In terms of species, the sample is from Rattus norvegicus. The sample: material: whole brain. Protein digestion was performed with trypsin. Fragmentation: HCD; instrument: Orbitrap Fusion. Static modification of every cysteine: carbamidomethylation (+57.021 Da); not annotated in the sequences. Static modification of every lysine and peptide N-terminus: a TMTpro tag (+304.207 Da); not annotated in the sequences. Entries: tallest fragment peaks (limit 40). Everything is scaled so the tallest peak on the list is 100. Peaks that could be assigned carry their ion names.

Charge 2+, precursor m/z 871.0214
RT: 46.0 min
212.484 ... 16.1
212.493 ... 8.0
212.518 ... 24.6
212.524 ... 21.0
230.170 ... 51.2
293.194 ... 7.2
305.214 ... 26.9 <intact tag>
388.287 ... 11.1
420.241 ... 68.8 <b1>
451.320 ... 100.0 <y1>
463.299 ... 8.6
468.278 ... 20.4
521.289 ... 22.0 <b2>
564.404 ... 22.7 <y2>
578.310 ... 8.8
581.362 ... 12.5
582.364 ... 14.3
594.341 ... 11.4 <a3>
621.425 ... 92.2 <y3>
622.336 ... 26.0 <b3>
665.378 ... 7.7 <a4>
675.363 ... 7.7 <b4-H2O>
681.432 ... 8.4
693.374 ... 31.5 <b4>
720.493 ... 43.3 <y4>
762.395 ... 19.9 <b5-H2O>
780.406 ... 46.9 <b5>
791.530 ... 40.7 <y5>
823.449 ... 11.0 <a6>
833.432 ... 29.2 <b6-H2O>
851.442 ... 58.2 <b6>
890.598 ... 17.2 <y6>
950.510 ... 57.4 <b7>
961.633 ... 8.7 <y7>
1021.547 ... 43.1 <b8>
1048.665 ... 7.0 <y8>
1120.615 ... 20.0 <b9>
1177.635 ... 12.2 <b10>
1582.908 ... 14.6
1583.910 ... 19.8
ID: DTTASAVAVGLK, confident, 99%
PTMs: only the fixed ones
Molecular formula: C64[13C]14H135N15[15N]4O24
Precursor mass error: +0.2 ppm
Matched intensity: 77%
Backbone bonds with an ion: 11 of 11
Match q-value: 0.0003
From protein: Trifunctional enzyme subunit alpha, mitochondrial (Hadha, Q64428)
Observed mass: 1740.028 Da
Stretches of unproven order: none